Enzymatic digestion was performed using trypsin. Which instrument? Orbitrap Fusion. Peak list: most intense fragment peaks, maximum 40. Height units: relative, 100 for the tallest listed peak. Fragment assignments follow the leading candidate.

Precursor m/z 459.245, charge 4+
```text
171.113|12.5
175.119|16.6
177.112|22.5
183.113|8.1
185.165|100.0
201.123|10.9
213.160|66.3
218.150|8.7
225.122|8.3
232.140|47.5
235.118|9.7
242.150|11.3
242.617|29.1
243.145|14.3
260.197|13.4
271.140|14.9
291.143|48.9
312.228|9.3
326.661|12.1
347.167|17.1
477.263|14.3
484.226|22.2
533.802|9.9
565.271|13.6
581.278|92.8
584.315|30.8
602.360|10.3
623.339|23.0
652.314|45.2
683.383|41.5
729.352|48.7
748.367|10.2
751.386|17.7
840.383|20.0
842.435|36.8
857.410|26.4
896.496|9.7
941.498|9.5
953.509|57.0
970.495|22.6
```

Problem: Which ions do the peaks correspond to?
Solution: y1 175.119, b2-17 225.122, y2 232.140, b2 242.150, y4^2 242.617, y5^2 291.143, y6^2 326.661, y3 347.167, y4 484.226, y5 581.278, y6 652.314, y7 751.386, b9 970.495

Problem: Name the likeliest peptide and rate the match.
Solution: LQSIRADADLVAPHDGR
Confidence: very high, 99%

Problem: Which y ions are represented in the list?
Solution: y1, y2, y3, y4, y5, y6 and y7.

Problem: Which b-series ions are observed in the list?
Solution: b2 and b9.